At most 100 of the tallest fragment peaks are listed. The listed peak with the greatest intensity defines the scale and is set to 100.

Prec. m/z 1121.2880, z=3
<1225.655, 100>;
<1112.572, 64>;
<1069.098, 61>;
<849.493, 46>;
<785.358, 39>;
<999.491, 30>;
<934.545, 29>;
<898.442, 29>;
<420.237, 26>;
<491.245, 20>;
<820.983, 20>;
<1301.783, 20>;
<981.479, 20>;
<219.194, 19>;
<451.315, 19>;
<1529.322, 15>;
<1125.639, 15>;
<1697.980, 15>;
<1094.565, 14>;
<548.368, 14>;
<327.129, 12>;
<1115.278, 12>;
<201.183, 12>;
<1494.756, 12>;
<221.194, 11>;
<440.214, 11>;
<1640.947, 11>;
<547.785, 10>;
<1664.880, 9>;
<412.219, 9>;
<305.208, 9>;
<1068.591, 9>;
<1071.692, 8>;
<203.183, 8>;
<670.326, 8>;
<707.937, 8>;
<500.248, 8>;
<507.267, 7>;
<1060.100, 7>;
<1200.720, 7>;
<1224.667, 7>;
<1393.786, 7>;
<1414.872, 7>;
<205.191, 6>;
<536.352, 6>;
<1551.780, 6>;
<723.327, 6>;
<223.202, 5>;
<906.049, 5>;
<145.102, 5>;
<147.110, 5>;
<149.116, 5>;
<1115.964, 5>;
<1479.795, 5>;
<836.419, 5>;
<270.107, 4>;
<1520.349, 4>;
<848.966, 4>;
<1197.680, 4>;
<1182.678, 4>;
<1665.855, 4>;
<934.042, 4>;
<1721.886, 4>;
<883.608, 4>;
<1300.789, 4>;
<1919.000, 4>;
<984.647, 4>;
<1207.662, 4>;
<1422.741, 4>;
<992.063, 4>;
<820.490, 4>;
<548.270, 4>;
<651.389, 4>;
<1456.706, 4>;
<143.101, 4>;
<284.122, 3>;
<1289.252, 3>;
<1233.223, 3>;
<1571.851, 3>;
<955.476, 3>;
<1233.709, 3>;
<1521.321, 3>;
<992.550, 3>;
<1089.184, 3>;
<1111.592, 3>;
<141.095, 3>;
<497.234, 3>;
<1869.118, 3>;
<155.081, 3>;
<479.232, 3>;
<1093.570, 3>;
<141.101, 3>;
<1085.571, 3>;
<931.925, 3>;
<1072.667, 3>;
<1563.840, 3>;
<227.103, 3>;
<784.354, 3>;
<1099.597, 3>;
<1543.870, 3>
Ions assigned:
- 155.081: int. PG
- 227.103: int. PE
- 270.107: int. PGD
- 284.122: int. GPE
- 327.129: int. PGDG
- 420.237: b1
- 440.214: int. PGDGI
- 451.315: y1
- 497.234: int. PGDGIG
- 507.267: b2
- 536.352: y4^2
- 651.389: y6^2
- 670.326: b3
- 707.937: y7^2
- 785.358: b4
- 820.983: y9^2
- 849.493: y10^2
- 883.608: y2
- 898.442: b5
- 934.545: y12^2
- 981.479: b6-18
- 992.063: y13^2
- 999.491: b6
- 1060.100: y15-18^2
- 1069.098: y15^2
- 1071.692: y4
- 1094.565: b7-18
- 1112.572: b7
- 1115.278: p-18^3
- 1125.639: y16^2
- 1200.720: y5
- 1225.655: b8
- 1289.252: y19^2
- 1301.783: y6
- 1414.872: y7
- 1494.756: b11
- 1551.780: b12
- 1640.947: y9
- 1664.880: b13
- 1697.980: y10
- 1721.886: b14
Best candidate: [+304.2054]-DSYDITLLPGDGIGPEITESTK[+304.2054]K[+304.2054], high, 99%
Modifications: an iTRAQ 8-plex tag on the N-terminus, an iTRAQ 8-plex tag on K22 and an iTRAQ 8-plex tag on K23
Chemical formula: C128[13C]21H245N34[15N]3O49
Theoretical neutral mass: 3360.8432 Da
Precursor mass error: -0.3 ppm
Matched intensity: 68%
Bonds covered: 19 of 22
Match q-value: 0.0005
Source protein: Isopropylmalate dehydrogenase-like domain-containing protein (PTTT1_LOCUS8286, A0A8J9S3R3)
Organism: Phaeodactylum tricornutum

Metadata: The sample was sourced from Phaeodactylum tricornutum. Sample details: material: cells. The proteins were cleaved with trypsin. Acquired on LTQ Orbitrap Velos.